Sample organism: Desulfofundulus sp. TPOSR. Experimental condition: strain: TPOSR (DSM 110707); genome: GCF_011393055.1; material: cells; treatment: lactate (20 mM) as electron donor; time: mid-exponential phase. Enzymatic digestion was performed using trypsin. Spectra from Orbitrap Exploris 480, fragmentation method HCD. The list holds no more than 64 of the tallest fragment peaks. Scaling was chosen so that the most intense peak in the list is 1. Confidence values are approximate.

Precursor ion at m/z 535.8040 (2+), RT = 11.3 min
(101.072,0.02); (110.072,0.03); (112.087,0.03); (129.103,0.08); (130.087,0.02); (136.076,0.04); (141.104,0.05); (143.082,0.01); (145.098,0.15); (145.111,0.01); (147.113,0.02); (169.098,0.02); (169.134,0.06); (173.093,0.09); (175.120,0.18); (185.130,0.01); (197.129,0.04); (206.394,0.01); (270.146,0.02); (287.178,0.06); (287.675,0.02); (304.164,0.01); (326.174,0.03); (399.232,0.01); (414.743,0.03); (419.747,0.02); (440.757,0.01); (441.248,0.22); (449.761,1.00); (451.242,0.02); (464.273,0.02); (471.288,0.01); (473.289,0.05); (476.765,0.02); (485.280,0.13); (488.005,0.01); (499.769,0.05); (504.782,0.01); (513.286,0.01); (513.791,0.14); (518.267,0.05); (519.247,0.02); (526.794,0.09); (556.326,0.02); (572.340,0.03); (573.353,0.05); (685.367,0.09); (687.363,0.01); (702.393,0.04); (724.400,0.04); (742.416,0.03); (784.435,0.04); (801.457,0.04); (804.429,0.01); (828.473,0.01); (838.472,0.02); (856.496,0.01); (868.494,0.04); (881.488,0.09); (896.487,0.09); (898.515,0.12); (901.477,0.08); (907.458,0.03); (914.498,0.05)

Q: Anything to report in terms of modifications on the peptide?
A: No, none to report.

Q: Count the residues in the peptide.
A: Residues: 9.

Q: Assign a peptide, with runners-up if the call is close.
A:
1) TAPVEIRER (0.99)

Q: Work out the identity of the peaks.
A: 175.120 y1 +R, 304.164 y2 +E, 573.353 y4 +IR, 287.178 y4(2+), 702.393 y5 +E, 801.457 y6 +V, 898.515 y7 +P, 449.761 y7(2+), 485.280 y8(2+) +A, 173.093 b2 +TA, 270.146 b3 +P, 896.487 b8, 556.326 y4-17, 685.367 y5-17, 784.435 y6-17, 881.488 y7-17, 440.757 y7-18(2+), 441.248 y7-17(2+), 476.765 y8-17(2+), 145.098 a2, 868.494 a8, 526.794 p-18(2+), 141.104 internal AP-28, 169.098 internal AP, 169.134 internal PV-28, 197.129 internal PV, 326.174 internal PVE, 724.400 internal PVEIRE, 112.087 Imm-R-17

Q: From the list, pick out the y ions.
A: y1, y2, y4, y5, y6, y7 and y8.

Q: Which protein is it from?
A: Glutamyl-tRNA reductase (hemA, A0A1M6L6Y1, Desulfofundulus thermosubterraneus), residues 12 to 20.